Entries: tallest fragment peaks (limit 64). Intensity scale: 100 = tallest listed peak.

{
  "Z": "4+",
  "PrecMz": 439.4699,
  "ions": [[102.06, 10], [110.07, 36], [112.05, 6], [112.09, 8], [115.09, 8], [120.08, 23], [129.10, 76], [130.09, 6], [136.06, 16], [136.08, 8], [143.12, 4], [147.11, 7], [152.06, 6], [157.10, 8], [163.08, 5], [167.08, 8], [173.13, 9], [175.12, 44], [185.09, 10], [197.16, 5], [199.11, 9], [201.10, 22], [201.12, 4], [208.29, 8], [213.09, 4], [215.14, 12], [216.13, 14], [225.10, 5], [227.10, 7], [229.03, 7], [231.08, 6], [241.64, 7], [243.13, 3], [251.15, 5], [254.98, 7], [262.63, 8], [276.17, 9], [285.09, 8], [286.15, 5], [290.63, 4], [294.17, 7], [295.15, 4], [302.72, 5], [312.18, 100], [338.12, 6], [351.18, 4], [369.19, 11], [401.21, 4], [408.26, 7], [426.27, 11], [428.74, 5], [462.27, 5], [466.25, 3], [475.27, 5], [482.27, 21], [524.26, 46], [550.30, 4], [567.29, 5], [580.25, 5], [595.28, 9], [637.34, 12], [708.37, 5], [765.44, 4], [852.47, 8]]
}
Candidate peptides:
1. LERT[Phospho]PEPSKLPDHR, probability 99%
Mods: phosphorylation on T4; Formula: C72H120N23O26P; Calculated monoisotopic mass: 1753.8512 Da; Precursor mass error: -0.4 ppm; Explained intensity: 57%; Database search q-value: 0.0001; Taxon: Neurospora crassa; Observed mass: 1753.850 Da; Order taken from the database: L1-E2, R3-T4, P5-E6, P11-D12
Annotation: imm. E 102.06; imm. H 110.07; imm. R-17 112.09; int PS-28 157.10; int PS-18 167.08; y1 175.12; int PS 185.09; int PE-28 199.11; int PD 213.09; a2 215.14; int SK 216.13; int PE 227.10; b4-98(2+) 241.64; b2 243.13; y4(2+) 262.63; int ER 286.15; b4(2+) 290.63; y2-18 294.17; y2-17 295.15; y2 312.18; int RT[Phospho] 338.12; int PSKL 426.27; y8(2+) 475.27; b4-98 482.27; y4 524.26; b4 580.25; y5 637.34; b6-98 708.37; y6 765.44; y7 852.47

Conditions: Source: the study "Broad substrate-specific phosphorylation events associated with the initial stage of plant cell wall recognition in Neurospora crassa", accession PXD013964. The biological source of the sample is Neurospora crassa. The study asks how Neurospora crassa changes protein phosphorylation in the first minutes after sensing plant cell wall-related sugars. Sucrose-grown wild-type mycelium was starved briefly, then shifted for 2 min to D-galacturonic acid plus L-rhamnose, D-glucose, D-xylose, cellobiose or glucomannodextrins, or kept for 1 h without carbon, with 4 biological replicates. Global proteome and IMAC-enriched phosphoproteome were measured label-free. Experimental condition: strain: FGSC 2489; genotype: wild type; medium: Vogel's salts, pre-grown on 2% sucrose; treatment: D-glucose; dose: 2 mM; time: 2 minute; extract: IMAC phosphopeptide enrichment. enzyme=trypsin. Spectra from Q Exactive.